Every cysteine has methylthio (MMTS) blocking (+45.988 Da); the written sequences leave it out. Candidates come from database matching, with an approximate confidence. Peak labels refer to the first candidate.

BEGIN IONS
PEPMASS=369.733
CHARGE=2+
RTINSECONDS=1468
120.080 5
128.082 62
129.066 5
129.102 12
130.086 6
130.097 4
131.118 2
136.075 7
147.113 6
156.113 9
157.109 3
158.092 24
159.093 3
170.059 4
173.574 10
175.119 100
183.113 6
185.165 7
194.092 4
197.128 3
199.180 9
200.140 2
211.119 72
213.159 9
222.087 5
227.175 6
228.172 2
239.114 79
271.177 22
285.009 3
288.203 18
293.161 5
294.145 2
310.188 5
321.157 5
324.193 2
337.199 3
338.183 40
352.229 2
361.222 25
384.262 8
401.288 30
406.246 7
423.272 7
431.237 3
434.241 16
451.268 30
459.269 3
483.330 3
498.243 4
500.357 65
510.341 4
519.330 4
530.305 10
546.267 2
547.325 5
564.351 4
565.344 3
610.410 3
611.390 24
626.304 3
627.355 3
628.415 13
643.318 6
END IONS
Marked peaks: 129.07 [b2], 157.11 [y1-H2O], 158.09 [y1-NH3], 175.12 [y1], 271.18 [y2-NH3], 288.20 [y2], 361.22 [precursor-NH3++], 423.27 [a5], 434.24 [b5-NH3], 451.27 [b5], 547.33 [b6-NH3], 564.35 [b6], 610.41 [y5]
ID: GAKPPLR
Probability correct: 65%
Competing matches: other, probability 35%

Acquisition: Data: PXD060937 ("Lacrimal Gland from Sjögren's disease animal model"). Material from Mus musculus was analysed. Conditions of this sample: material: lacrimal gland; strain: BALB/c; health: healthy control; time: 38 weeks of age; extract: urea lysate, S-Trap tryptic digest. The digestion used trypsin. Instrument: Orbitrap Fusion ETD, HCD.